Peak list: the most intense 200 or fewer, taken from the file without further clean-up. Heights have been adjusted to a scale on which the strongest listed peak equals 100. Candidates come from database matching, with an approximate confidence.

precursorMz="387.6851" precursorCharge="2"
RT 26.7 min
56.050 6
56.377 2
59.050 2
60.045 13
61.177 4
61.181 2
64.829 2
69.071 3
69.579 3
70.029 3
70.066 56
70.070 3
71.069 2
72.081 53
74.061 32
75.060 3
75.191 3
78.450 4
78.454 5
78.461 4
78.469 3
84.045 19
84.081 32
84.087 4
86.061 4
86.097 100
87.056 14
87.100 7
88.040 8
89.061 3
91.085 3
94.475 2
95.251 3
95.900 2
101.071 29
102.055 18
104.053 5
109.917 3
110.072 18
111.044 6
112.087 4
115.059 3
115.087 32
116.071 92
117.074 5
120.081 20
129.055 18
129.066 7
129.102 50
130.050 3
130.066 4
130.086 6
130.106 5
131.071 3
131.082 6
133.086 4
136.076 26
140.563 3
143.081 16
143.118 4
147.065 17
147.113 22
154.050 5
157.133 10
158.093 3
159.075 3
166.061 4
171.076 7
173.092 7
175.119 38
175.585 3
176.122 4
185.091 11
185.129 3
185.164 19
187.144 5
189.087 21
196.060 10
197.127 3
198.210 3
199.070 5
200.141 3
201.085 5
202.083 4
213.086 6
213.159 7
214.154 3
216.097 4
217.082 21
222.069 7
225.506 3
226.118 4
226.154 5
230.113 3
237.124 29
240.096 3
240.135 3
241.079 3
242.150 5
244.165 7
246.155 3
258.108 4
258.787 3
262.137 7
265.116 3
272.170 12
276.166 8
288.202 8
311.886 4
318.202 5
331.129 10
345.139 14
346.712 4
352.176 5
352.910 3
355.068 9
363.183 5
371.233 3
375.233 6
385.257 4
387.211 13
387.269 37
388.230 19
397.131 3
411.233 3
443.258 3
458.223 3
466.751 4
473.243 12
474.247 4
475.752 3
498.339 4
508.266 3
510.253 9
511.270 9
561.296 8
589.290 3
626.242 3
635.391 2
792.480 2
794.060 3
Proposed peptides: {"SEQLSNP": "70%"}
Neutral mass: 773.356 Da
Peak annotations: 86.10 -> L/I immonium | 116.07 -> y1 | 70.07 -> P immonium | 101.07 -> Q immonium | 189.09 -> a2 | 217.08 -> b2 | 84.05 -> E-H2O immonium | 102.06 -> E immonium | 345.14 -> b3 | 87.06 -> N immonium | 60.05 -> a1 | 87.10 -> L/I immonium M+1 | 213.09 -> y2-NH3 | 199.07 -> b2-H2O | 117.07 -> y1 M+1 | 230.11 -> y2 | 458.22 -> b4 | 71.07 -> P immonium M+1

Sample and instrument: Organism: Homo sapiens. Sample conditions: strain: HEK293; material: cell lysate; extract: GFP-Trap affinity pull-down. The proteins were cleaved with trypsin. MS instrument: Q Exactive HF-X | fragmentation: HCD.